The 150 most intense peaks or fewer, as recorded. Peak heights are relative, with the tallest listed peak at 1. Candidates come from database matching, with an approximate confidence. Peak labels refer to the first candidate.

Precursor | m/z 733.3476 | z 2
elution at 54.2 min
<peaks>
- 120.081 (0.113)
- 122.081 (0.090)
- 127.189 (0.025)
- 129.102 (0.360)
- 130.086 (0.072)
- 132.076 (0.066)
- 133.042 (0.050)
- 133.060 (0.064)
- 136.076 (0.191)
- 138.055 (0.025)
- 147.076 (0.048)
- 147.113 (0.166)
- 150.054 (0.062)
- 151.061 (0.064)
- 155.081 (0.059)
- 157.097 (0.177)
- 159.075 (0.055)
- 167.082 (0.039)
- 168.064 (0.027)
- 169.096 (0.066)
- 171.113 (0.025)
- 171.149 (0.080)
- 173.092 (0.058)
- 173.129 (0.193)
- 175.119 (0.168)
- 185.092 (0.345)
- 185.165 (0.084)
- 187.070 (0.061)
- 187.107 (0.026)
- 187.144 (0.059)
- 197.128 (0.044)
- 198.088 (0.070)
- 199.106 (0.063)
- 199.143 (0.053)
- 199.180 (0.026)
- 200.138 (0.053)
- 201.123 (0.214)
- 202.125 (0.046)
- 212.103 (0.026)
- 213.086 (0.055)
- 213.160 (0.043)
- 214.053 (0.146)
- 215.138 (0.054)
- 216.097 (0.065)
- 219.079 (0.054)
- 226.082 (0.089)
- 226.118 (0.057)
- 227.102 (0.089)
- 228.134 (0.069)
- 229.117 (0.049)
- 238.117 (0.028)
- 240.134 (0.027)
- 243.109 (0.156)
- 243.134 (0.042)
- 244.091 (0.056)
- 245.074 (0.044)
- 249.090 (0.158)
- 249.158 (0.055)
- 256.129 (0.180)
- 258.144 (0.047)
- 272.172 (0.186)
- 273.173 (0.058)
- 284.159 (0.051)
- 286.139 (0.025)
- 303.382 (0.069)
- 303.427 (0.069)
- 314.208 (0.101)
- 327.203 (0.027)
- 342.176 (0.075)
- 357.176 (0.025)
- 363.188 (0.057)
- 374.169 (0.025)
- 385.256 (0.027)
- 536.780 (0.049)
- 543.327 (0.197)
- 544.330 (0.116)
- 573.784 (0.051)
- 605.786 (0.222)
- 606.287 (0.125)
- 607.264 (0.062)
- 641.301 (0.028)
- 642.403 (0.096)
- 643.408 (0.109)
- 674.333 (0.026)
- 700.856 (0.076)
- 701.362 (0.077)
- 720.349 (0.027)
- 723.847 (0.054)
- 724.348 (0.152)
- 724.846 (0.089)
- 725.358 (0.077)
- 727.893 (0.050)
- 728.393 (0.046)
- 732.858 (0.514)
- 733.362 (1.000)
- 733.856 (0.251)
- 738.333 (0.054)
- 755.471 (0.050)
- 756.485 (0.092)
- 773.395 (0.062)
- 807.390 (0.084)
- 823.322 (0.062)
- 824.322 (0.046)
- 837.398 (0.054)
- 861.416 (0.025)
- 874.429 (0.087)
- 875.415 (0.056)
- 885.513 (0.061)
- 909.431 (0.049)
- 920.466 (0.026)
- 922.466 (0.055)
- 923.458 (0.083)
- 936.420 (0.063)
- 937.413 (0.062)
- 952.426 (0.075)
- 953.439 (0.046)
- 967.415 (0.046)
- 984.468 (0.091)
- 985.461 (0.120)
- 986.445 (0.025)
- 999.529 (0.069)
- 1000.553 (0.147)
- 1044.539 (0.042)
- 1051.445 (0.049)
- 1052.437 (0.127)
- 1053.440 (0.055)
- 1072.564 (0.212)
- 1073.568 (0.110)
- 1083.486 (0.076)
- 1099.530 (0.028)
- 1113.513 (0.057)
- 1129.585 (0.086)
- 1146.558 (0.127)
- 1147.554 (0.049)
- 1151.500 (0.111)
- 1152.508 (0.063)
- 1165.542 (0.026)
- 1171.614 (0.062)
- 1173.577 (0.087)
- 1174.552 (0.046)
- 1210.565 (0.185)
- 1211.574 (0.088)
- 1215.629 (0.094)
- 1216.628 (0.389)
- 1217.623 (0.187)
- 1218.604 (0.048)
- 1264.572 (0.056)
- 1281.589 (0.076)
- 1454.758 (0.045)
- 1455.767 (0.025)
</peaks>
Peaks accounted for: y1 at 147.113 | y3 at 363.188 | y6 at 738.333 | y7 at 837.398 | y8 at 984.468 | y9 at 1113.513 | y10 at 1210.565 | y10 2+ at 605.786 | y11 2+ at 641.301 | b2 at 185.092 | b3 at 256.129 | y1-H2O at 129.102 | y1-NH3 at 130.086 | y6-CH4SO at 674.333 | y8-CH4SO at 920.466 | y10-CH4SO 2+ at 573.784 | y11-NH3 at 1264.572 | b2-H2O at 167.082 | b3-H2O at 238.117 | a2 at 157.097 | a3 at 228.134 | precursor-H2O 2+ at 724.348 | int PEF at 374.169 | imm F at 120.081 | y10 2+ 13C at 606.287 | precursor-H2O 2+ 13C at 724.846 | y10 13C at 1211.574
Candidates:
* SPAPEFVM(+15.99)EVTDK	99%
Modified residues: oxidation on M8; Theoretical neutral mass: 1464.6806 Da; Precursor error: +0.0 ppm; Intensity explained: 21%; From protein: UTP--glucose-1-phosphate uridylyltransferase (UGP2, A0A2B4SV50); Location: 300-312; Precursor neutral mass: 1464.681 Da; Residues whose order the peaks leave open: S1-P2, M8-V10, T11-D12

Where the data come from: The sample was obtained from Stylophora pistillata. Sample details: material: whole body tissue; treatment: seawater pCO2 ~480 ppm (control); time: 62 days; medium: seawater at 28 C; method: Q Exactive HF, label-free. The digesting enzyme was trypsin. Fragmentation: HCD.